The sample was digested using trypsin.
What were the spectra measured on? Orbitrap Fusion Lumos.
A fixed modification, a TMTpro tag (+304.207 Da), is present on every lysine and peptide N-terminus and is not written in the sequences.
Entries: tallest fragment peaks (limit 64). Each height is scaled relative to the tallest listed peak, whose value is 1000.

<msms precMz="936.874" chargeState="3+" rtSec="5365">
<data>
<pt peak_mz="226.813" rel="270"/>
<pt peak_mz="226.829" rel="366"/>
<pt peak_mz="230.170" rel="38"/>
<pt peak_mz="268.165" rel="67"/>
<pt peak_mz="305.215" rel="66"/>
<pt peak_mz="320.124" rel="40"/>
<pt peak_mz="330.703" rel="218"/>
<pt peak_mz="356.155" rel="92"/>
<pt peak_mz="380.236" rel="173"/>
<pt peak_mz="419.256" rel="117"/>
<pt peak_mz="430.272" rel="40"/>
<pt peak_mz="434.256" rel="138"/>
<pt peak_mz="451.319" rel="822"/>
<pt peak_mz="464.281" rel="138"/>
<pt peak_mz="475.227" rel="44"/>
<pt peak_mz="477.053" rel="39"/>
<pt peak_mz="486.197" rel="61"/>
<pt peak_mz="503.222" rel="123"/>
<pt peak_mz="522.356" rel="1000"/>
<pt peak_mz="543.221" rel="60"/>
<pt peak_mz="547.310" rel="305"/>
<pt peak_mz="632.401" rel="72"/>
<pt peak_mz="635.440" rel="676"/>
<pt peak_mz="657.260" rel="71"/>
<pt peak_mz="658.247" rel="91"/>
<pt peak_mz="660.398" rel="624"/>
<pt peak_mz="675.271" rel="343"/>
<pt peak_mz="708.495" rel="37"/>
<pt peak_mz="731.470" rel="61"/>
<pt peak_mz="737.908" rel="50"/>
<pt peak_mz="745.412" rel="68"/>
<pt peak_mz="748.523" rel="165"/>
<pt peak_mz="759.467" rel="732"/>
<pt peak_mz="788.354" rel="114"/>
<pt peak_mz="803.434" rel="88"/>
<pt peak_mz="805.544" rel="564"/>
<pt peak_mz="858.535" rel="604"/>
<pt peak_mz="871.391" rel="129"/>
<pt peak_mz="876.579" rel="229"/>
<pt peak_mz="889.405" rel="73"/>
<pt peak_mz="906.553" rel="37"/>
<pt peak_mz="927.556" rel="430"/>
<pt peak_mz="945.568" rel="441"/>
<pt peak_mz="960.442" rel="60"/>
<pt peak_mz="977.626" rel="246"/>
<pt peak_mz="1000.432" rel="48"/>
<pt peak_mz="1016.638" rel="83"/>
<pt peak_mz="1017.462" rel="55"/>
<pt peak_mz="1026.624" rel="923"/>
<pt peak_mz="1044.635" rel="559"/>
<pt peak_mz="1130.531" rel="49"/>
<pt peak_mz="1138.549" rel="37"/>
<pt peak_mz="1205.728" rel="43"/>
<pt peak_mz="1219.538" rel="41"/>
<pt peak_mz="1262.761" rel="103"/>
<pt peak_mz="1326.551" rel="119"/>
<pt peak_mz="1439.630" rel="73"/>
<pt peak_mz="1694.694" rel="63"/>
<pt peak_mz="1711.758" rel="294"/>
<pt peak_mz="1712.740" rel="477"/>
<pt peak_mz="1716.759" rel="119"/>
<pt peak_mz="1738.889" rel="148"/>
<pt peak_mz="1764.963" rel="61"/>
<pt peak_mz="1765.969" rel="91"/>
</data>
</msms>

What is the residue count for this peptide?
The peptide has 22 residues.

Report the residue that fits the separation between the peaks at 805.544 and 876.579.
For a gap of 71.035, the match is alanine (A), with residue mass 71.037.

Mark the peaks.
{"522.356": "y2", "1026.624": "b7-H2O", "451.319": "y1", "759.467": "b4", "635.440": "y3", "660.398": "b3", "858.535": "b5", "805.544": "y5", "1044.635": "b7", "945.568": "b6", "927.556": "b6-H2O", "547.310": "b2", "977.626": "y7", "876.579": "y6", "748.523": "y4", "503.222": "int(PSGNF)", "419.256": "b1", "1262.761": "y10", "356.155": "int(PSGN)", "1765.969": "y15 isotope", "1016.638": "a7", "632.401": "a3", "305.215": "intact tag", "1764.963": "y15", "731.470": "a4", "320.124": "int(FGD)"}

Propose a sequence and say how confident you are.
NQLVVSVPSGNFGDLTAGLLAK [almost certain, 99%]

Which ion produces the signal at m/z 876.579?
You are looking at y6 at m/z 876.579, which corresponds to the last 6 residues (AGLLAK), charge 1+.

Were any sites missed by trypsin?
Missed cleavages: none.